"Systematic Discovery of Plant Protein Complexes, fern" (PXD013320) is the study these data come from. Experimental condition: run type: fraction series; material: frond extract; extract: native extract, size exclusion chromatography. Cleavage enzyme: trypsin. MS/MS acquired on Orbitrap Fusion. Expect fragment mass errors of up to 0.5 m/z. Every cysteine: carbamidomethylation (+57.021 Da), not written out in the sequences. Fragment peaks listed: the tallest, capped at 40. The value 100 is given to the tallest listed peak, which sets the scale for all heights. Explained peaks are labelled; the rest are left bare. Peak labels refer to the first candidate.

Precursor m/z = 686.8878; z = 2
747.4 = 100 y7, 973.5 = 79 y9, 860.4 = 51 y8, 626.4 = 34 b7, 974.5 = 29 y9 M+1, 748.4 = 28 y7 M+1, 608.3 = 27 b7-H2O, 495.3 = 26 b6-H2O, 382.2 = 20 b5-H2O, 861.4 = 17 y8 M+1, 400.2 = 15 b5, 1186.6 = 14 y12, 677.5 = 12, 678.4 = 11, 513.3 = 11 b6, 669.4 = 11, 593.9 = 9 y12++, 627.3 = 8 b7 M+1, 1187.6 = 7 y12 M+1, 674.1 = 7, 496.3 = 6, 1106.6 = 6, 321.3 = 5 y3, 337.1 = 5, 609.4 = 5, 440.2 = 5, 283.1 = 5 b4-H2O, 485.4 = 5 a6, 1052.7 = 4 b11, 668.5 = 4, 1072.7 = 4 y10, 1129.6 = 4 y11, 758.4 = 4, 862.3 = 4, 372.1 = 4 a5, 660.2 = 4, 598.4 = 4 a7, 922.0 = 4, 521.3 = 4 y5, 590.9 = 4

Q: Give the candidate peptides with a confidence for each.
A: SVGGVLLPETVSSK (prob. 0.99)